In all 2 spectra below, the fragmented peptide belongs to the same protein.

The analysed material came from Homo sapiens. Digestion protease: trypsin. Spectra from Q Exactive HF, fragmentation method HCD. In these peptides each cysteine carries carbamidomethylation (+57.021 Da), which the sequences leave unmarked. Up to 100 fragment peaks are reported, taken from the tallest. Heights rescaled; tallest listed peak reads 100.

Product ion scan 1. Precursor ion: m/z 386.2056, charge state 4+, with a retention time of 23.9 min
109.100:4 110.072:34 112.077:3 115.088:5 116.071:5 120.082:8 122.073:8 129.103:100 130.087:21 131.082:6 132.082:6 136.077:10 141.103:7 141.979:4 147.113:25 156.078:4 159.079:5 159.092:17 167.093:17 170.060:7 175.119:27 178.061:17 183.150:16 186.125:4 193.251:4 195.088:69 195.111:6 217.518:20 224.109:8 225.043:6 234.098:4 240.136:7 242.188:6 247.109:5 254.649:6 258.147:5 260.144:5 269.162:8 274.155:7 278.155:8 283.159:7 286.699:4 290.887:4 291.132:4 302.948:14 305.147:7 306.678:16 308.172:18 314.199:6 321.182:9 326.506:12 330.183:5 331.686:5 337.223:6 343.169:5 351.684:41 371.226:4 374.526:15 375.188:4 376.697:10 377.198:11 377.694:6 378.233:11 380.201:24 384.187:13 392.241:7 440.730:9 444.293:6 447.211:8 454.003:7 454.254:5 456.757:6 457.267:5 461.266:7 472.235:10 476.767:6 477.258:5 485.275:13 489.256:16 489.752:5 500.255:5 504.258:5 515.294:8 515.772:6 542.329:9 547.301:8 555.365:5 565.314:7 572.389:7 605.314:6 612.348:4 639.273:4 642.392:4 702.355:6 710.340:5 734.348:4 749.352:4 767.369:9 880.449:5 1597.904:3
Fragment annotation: 147.11 -> y1 +K; 278.16 -> y2 +M; 472.24 -> y4 +GH; 305.15 -> y5++ +H; 710.34 -> y6 +T; 767.37 -> y7 +G; 384.19 -> y7++; 880.45 -> y8 +L; 440.73 -> y8++; 489.26 -> y9++ +P; 326.51 -> y9+++; 195.09 -> b2 +GH; 308.17 -> b3 +I; 565.31 -> b5 +KE; 283.16 -> b5++; 331.69 -> b6++ +P; 129.10 -> y1-H2O; 130.09 -> y1-NH3; 260.14 -> y2-H2O; 749.35 -> y7-H2O; 547.30 -> b5-H2O; 274.16 -> b5-H2O++; 167.09 -> a2; 110.07 -> Imm-H
Putative peptide: GHIKEPLGTHGHMK 99%

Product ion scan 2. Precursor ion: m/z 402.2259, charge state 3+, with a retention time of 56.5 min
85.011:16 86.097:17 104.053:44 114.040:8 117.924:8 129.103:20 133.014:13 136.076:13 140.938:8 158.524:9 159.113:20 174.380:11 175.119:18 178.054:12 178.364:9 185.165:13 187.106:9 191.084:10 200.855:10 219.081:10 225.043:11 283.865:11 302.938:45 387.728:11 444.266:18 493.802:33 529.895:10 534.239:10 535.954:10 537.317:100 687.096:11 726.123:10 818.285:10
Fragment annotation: 175.12 -> y1 +R; 387.73 -> y6++; 444.27 -> y7++ +L; 493.80 -> y8++ +V; 537.32 -> y9++ +S; 219.08 -> b2 +MS; 191.08 -> a2; 86.10 -> Imm-L/I; 104.05 -> Imm-M
Putative peptide: MSVLNMVVRR 99%

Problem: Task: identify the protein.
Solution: Pre-rRNA-processing protein TSR1 homolog (TSR1, Q2NL82).

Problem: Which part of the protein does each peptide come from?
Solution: MSVLNMVVRR (591-600), GHIKEPLGTHGHMK (739-752).

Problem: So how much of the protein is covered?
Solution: Together they cover 24 out of 804 residues (3%).